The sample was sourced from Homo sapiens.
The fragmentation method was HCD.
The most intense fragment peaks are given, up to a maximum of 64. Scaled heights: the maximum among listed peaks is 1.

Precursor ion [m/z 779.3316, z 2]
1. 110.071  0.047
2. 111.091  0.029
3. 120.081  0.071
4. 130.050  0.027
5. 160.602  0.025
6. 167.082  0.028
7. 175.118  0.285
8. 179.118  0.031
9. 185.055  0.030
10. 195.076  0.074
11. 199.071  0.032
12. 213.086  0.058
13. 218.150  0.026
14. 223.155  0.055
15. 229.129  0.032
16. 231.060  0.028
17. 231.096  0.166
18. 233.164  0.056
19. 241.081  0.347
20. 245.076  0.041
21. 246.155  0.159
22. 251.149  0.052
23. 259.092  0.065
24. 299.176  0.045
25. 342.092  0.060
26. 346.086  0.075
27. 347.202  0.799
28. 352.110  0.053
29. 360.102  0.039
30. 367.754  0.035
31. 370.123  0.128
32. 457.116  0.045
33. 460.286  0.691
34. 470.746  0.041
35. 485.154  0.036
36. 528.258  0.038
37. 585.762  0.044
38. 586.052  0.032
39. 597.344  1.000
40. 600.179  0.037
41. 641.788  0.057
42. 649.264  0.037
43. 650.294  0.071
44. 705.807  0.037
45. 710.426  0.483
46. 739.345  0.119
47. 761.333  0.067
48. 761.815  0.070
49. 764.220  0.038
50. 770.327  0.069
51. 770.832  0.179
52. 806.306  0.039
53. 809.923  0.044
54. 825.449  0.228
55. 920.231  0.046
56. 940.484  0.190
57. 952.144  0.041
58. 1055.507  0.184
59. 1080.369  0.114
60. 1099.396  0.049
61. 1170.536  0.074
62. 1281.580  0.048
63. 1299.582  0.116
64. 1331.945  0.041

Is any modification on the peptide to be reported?
No reportable modification.

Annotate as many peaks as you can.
{"110.07": "imm. H", "175.12": "y1", "223.16": "internal IH-28", "229.13": "y2-17", "231.06": "internal DD", "231.10": "a2", "241.08": "b2-18", "245.08": "internal ED", "246.16": "y2", "251.15": "internal IH", "259.09": "b2", "342.09": "internal EDD-18", "346.09": "internal DDD", "347.20": "y3", "360.10": "internal EDD", "370.12": "b3-18", "460.29": "y4", "470.75": "y8^2", "485.15": "b4-18", "528.26": "y9^2", "597.34": "y5", "600.18": "b5-18", "650.29": "y11^2", "705.81": "y12-18^2", "710.43": "y6", "770.33": "prec-18^2", "825.45": "y7", "940.48": "y8", "1055.51": "y9", "1080.37": "b9-18", "1170.54": "y10", "1281.58": "y11-18", "1299.58": "y11"}

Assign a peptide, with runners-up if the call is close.
EEEDDDDIHITAR, probability 0.99

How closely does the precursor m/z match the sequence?
The m/z should be 779.3368 in theory, so the error is -6.7 ppm.